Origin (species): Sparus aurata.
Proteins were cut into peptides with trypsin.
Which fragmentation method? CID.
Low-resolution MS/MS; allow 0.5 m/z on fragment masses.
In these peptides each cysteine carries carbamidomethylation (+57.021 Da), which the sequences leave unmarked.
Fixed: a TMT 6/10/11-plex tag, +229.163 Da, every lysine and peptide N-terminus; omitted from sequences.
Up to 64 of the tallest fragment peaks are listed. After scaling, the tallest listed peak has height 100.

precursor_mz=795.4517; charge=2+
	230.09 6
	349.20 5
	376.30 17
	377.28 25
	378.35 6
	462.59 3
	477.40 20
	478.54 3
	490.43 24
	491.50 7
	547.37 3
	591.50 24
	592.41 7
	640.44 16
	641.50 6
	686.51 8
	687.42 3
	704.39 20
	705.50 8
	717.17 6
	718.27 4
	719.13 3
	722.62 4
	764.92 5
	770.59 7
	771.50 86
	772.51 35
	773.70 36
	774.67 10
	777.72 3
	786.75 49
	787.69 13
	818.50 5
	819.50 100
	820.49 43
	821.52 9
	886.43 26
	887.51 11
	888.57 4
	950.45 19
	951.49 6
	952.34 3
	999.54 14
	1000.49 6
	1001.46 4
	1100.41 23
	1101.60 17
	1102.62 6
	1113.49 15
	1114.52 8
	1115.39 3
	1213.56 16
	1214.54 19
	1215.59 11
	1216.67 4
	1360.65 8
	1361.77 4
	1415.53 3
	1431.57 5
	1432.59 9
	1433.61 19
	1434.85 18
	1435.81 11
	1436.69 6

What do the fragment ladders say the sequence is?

From precursor m/z 795.4517 and charge 2+, the neutral mass comes to 1588.889 Da.

Reading the y ions from the C-terminus, with water plus a proton (19.018) as the start:
y1 376.30: +357.28 = K(+229.16)
y2 477.40: +101.10 = T
y3 640.44: +163.04 = Y
y4 771.50: +131.06 = M
y5 886.43: +114.93 = D
y6 999.54: +113.11 = L/I
y7 1100.41: +100.87 = T
y8 1213.56: +113.15 = L/I
Gap from the last y ion to MH+: 376.34 = F with the terminal +229.16

Reading the b ions from the N-terminus, with a proton (1.007) as the start:
b1 377.28: +376.27 = F with the terminal +229.16
b2 490.43: +113.15 = L/I
b3 591.50: +101.07 = T
b4 704.39: +112.89 = L/I
b5 819.50: +115.11 = D
b6 950.45: +130.95 = M
b7 1113.49: +163.04 = Y
b8 1214.54: +101.05 = T
From the final b ion to the whole peptide (MH+ minus water): 357.35 = K(+229.16)

Sequence matched: FLTLDMYTK (theoretical mass 1588.894 Da). Telling L from I takes more than these masses.

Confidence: confident
Peak assignments:
- b5, 819.50
- y4, 771.50
- precursor-H2O++, 786.75
- b5 isotope, 820.49
- y4 isotope, 772.51
- y5, 886.43
- b1, 377.28
- b3, 591.50
- b2, 490.43
- y7, 1100.41
- y2, 477.40
- b4, 704.39
- b8, 1214.54
- b6, 950.45
- y1, 376.30
- y7 isotope, 1101.60
- y3, 640.44
- y8, 1213.56
- b7, 1113.49
- y6, 999.54
- b8 isotope, 1215.59
- y5 isotope, 887.51
- b7 isotope, 1114.52
- b4-H2O, 686.51
- b4 isotope, 705.50
- b3 isotope, 592.41
- b2 isotope, 491.50
- y3 isotope, 641.50
- y6 isotope, 1000.49
- b1 isotope, 378.35
- b6 isotope, 951.49
- a1, 349.20
- y2 isotope, 478.54
- b4-H2O isotope, 687.42